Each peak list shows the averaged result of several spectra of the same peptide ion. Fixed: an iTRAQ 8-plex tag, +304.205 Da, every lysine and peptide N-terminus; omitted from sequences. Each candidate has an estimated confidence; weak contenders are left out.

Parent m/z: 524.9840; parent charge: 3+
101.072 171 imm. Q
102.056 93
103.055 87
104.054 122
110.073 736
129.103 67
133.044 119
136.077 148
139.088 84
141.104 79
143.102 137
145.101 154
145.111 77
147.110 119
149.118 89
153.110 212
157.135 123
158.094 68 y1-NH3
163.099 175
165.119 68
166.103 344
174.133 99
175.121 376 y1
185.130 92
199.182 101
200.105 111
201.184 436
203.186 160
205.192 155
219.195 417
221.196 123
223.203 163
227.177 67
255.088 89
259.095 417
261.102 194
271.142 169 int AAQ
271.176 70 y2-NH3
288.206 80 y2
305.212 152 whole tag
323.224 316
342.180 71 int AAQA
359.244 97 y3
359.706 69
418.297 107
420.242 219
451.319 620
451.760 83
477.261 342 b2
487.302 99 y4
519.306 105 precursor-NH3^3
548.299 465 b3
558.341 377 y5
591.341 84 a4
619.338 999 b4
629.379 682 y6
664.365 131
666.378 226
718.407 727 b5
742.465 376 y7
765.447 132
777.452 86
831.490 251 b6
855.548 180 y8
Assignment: GDAAVLLAAQAIR
Confidence: 99%
Other possibilities: nothing close
Modifications: only the fixed ones | Formula: C62[13C]7H121N20[15N]O20 | Theoretical neutral mass: 1571.9302 Da | Matched intensity: 44% | Backbone bonds with an ion: 11 of 12 | Protein's organism: Escherichia coli | Order not shown by the fragments: G1-D2

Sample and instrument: Sampled organism(s): Escherichia coli. Fragmentation technique: HCD.